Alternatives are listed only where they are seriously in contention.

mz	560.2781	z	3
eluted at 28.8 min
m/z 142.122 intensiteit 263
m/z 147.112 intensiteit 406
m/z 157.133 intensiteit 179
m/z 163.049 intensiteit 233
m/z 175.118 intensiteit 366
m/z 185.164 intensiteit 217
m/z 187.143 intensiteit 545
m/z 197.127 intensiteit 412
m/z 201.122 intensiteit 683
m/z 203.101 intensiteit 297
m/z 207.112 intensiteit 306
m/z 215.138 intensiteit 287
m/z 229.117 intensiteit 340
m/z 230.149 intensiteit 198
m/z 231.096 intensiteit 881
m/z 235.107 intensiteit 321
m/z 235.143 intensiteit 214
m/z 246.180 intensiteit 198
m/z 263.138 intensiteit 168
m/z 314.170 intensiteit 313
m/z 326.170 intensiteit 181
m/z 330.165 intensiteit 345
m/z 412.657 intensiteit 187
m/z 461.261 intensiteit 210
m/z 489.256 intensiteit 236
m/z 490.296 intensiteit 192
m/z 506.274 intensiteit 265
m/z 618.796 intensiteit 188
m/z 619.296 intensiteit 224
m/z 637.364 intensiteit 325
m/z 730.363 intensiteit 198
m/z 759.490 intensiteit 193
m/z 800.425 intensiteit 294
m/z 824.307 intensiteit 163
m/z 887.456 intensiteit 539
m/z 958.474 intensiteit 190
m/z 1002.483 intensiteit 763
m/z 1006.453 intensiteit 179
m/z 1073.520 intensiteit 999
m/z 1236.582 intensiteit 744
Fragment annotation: 147.112 (y1+); 490.296 (y4+); 637.364 (y5+); 800.425 (y6+); 887.456 (y7+); 1002.483 (y8+); 1073.520 (y9+); 1236.582 (y10+); 618.796 (y10++); 215.138 (b2+); 197.127 (b2-H2O+); 326.170 (b3-H2O+); 187.143 (a2+); 201.122 (int EV-CO); 203.101 (int TE-CO); 207.112 (int YA-CO); 229.117 (int EV); 230.149 (int TK); 231.096 (int TE); 235.107 (int YA); 235.143 (int VY-CO); 263.138 (int VY); 330.165 (int TEV); 619.296 (y10++ isotope)
Best match: ITEVYADSYFNTKK
Match confidence: 99%
Theoretical neutral mass: 1677.8250 Da
Precursor error: -7.5 ppm
Matched intensity: 73%
Protein: GldN (gldN, A5FIT1)
Organism: Flavobacterium johnsoniae
Residues the ladder does not order: I1-T2, E3-V4, N11-K13

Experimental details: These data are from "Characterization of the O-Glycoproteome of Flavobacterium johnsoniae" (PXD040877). The analysed material came from Flavobacterium johnsoniae UW101. The proteins were cleaved with trypsin. MS/MS acquired on Orbitrap Fusion Lumos.